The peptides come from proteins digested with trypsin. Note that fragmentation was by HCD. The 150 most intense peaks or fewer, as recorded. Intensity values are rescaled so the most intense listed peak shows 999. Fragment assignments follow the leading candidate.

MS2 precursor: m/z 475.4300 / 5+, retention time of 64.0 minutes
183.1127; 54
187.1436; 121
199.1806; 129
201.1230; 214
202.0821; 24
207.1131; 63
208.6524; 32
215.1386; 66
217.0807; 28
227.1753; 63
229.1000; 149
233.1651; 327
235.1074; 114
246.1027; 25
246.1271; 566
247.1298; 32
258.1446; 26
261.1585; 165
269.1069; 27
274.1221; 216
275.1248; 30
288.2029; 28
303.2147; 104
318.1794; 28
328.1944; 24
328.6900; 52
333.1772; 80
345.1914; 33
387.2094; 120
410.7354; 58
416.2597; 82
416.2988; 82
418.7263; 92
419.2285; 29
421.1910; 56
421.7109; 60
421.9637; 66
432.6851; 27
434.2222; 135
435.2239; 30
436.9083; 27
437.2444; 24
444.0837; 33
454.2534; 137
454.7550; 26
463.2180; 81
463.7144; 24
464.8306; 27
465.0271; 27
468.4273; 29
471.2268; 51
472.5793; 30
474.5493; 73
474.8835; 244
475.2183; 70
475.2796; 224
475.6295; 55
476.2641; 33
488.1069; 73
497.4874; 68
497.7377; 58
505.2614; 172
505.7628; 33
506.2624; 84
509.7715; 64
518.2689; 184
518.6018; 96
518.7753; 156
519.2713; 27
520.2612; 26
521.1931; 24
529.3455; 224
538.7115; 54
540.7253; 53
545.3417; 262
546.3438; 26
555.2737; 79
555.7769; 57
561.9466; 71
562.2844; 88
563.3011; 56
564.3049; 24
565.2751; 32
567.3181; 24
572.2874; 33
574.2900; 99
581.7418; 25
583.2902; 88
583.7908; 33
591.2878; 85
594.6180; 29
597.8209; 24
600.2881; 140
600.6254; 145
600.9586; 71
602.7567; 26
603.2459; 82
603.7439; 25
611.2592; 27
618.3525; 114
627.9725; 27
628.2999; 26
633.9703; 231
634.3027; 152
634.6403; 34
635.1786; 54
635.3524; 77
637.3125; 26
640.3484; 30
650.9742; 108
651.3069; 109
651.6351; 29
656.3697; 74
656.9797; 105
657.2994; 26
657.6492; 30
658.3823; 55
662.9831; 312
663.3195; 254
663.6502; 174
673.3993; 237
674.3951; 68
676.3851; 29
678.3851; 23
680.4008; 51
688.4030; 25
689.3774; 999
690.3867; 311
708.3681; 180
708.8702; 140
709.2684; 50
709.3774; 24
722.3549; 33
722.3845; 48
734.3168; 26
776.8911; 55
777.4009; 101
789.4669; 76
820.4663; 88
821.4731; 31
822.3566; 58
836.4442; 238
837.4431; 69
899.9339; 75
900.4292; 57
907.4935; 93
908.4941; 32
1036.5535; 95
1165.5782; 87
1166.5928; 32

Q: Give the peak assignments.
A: 303.21: y2, 416.30: y3, 208.65: y3^2, 545.34: y4, 673.40: y5, 820.47: y6, 410.74: y6^2, 907.49: y7, 454.25: y7^2, 1036.55: y8, 1165.58: y9, 583.29: y9^2, 708.37: y11^2, 472.58: y11^3, 776.89: y12^2, 518.27: y12^3, 561.95: y13^3, 899.93: y14^2, 600.29: y14^3, 633.97: y15^3, 662.98: y16^3, 274.12: b2, 387.21: b3, 656.37: y5-17, 328.19: y5-18^2, 328.69: y5-17^2, 509.77: y8-18^2, 574.29: y9-18^2, 246.13: a2, 521.19: int DMHH, 247.13: a2+i, 275.12: b2+i, 454.76: y7^2+i, 518.60: y12^3+i, 546.34: y4+i, 562.28: y13^3+i, 583.79: y9^2+i, 600.63: y14^3+i, 600.96: y14^3+2i, 634.30: y15^3+i, 634.64: y15^3+2i, 663.32: y16^3+i, 663.65: y16^3+2i, 708.87: y11^2+i, 709.38: y11^2+2i, 821.47: y6+i, 900.43: y14^2+i, 908.49: y7+i

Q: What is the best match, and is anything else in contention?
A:
1. C(cam)LISTDMHHIEESFQEIKR (confidence 0.99)

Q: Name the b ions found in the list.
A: b2 and b3.

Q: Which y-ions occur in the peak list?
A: y2, y3, y4, y5, y6, y7, y8, y9, y11, y12, y13, y14, y15 and y16.

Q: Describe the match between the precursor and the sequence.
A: Using the theoretical m/z of 475.4323, one obtains an error of -4.9 ppm.